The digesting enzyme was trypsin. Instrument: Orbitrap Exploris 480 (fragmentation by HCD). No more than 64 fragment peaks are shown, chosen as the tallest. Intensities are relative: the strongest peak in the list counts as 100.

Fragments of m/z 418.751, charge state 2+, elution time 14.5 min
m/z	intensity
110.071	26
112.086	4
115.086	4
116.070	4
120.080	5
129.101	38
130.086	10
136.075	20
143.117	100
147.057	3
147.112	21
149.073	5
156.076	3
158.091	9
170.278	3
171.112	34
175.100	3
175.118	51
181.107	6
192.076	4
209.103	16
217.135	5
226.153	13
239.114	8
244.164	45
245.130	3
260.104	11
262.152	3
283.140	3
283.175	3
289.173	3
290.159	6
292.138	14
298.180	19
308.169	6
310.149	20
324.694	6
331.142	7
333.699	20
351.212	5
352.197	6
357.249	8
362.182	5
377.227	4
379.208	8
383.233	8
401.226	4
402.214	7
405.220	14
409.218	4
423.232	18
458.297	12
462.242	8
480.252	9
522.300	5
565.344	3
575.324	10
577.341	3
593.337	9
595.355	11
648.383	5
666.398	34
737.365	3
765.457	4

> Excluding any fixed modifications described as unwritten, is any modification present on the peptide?
No modifications to list.

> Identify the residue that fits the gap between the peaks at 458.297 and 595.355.
Delta = 137.058; match: histidine (H) (residue mass 137.059).

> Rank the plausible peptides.
AVAHTLPK
P(correct): 0.99
Alternative assignments: none

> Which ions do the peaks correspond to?
H immonium: 110.071
y1-H2O: 129.101
y1-NH3: 130.086
a2: 143.117
y1: 147.112
b2: 171.112
int AH-CO: 181.107
int AH: 209.103
y2-H2O: 226.153
int HT: 239.114
y2: 244.164
y5-H2O++: 289.173
int AHT-H2O: 292.138
y5++: 298.180
int VAH: 308.169
int AHT: 310.149
y6-H2O++: 324.694
y6++: 333.699
a4: 351.212
int HTL: 352.197
y3: 357.249
b4: 379.208
y7++: 383.233
int VAHT: 409.218
int AHTL: 423.232
y4: 458.297
b5-H2O: 462.242
b5: 480.252
a6: 565.344
b6-H2O: 575.324
y5-H2O: 577.341
b6: 593.337
y5: 595.355
y6-H2O: 648.383
y6: 666.398
y7: 765.457

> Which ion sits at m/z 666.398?
Ion y6 is the peak at m/z 666.398: the last 6 residues (AHTLPK), charge 1+.

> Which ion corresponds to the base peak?
For m/z 143.117, the assignment is a2: the first 2 residues (AV), charge 1+, minus CO.